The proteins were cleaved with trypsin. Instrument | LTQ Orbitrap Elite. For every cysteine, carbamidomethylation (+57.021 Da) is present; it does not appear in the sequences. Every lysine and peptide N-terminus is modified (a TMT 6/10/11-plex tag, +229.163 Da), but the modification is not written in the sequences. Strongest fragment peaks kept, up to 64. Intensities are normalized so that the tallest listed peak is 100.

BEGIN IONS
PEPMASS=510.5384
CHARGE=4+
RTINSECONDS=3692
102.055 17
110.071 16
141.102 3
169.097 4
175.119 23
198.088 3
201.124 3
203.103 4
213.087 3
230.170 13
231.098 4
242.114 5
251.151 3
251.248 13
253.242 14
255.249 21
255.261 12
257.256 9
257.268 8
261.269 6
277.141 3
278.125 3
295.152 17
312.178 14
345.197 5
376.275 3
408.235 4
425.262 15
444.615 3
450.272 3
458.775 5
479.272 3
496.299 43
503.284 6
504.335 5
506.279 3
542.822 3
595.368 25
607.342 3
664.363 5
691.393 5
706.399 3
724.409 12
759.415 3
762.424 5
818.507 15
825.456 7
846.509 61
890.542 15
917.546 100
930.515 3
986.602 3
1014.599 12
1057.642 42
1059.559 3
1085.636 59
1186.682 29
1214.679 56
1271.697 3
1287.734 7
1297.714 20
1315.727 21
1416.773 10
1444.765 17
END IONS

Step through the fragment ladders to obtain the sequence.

Precursor at m/z 510.5384 and 4+, hence neutral mass 2038.124 Da.

y series (read from the C-terminus; start 19.018, water plus a proton):
y1 175.119: +156.101 = R
y2 312.178: +137.059 = H
y3 425.262: +113.084 = L/I
y4 496.299: +71.037 = A
y5 595.368: +99.069 = V
y6 724.409: +129.041 = E
y7 825.456: +101.047 = T
Subtracting the last y ion from MH+: 1213.68 = a gap, not read here

b series, read from the N-terminus, beginning at a proton (1.007):
b1 345.197: +344.190 = D with the terminal +229.16
b(n) 846.509: +501.312 = a gap, not read here
b(n) 917.546: +71.037 = A
b(n) 1014.599: +97.053 = P
b(n) 1085.636: +71.037 = A
b(n) 1214.679: +129.043 = E
b(n) 1315.727: +101.048 = T
b(n) 1444.765: +129.038 = E

So far the sequence reads D[501.312 Da]APAETEVALHR, with masses in place of the unread parts. Any L could be I.

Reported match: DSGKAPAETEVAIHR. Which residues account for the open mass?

The gap of 501.312 is SGK[TMT6plex], calculated 501.311.
The peptide's calculated mass is 2038.121 Da.

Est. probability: 0.99
Peak assignments:
102.055  E immonium
110.071  H immonium
141.102  internal AP-28
169.097  internal AP
175.119  y1
203.103  internal ET-28
213.087  internal ET-18
230.170  tag ion
231.098  internal ET
251.151  internal IH
295.152  y2-17
312.178  y2
345.197  b1
408.235  y3-17
425.262  y3
450.272  b5-18(2+)
479.272  y4-17
496.299  y4
506.279  parent-17(4+)
595.368  y5
706.399  y6-18
724.409  y6
825.456  y7
846.509  b4
917.546  b5
986.602  a6
1014.599  b6
1057.642  a7
1085.636  b7
1186.682  a8
1214.679  b8
1287.734  a9
1297.714  b9-18
1315.727  b9
1416.773  a10
1444.765  b10